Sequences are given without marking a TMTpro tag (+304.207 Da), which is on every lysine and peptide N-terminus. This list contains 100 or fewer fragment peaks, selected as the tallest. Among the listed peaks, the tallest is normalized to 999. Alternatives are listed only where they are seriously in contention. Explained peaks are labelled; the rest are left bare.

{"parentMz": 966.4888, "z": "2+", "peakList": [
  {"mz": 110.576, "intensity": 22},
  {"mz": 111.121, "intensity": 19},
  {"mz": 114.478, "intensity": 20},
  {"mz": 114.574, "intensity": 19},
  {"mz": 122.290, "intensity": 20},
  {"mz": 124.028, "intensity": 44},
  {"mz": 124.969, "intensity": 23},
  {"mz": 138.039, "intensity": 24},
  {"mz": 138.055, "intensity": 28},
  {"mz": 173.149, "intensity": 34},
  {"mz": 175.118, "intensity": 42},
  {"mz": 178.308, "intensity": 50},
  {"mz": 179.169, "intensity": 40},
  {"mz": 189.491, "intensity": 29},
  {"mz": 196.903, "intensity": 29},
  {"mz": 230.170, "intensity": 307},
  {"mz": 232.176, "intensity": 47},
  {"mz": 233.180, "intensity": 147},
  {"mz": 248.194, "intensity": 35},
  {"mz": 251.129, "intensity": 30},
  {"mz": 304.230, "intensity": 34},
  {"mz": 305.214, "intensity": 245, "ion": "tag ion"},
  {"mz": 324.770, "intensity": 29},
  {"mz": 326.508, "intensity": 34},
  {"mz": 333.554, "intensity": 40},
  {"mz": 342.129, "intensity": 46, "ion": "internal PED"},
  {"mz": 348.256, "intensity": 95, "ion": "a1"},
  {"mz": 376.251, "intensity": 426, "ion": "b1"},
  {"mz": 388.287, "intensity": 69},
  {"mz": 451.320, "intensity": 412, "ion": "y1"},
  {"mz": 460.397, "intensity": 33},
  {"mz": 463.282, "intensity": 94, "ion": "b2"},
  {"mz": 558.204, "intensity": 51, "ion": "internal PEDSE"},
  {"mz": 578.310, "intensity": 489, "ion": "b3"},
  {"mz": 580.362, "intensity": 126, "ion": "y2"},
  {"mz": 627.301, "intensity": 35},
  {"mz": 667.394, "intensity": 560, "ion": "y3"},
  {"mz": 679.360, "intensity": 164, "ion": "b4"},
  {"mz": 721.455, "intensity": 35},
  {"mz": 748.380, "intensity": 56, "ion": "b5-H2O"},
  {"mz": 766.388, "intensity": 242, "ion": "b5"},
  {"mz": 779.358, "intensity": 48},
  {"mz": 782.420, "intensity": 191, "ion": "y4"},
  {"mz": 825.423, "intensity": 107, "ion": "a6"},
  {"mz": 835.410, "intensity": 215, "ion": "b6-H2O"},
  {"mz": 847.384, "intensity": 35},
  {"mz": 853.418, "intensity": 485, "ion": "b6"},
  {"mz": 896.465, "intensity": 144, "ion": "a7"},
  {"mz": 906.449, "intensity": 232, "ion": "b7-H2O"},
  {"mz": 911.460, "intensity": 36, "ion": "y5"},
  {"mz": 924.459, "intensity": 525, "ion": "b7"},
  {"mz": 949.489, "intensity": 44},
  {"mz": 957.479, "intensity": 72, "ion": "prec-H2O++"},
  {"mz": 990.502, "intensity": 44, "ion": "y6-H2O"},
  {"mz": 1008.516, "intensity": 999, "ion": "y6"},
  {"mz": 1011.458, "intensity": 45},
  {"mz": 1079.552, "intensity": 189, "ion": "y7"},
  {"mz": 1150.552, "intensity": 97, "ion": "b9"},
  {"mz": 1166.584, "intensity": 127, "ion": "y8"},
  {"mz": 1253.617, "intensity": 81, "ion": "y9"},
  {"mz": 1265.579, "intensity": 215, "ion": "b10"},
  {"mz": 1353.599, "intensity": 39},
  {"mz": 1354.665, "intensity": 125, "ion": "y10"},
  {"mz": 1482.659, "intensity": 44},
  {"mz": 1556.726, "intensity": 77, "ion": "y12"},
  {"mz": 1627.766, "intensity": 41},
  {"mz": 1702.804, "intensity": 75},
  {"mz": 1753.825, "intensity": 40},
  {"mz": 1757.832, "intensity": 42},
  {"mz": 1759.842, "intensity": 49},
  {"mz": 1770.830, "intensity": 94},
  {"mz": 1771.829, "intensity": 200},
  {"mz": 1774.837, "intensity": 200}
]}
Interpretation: ASDTSSAPEDSEK
Reliability: firm, 99%
Molecular formula: C67[13C]14H132N16[15N]4O33; Precursor error: +0.7 ppm; Intensity explained: 75%; Cleavages seen: 12 of 12

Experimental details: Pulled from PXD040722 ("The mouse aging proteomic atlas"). The biological material was derived from Mus musculus. Experimental condition: strain: C57BL/6J; genotype: wild type; mixed in run: ages 6, 15, 24 and 30 months. Enzyme: trypsin. Mass spectrometer used: Orbitrap Fusion Lumos.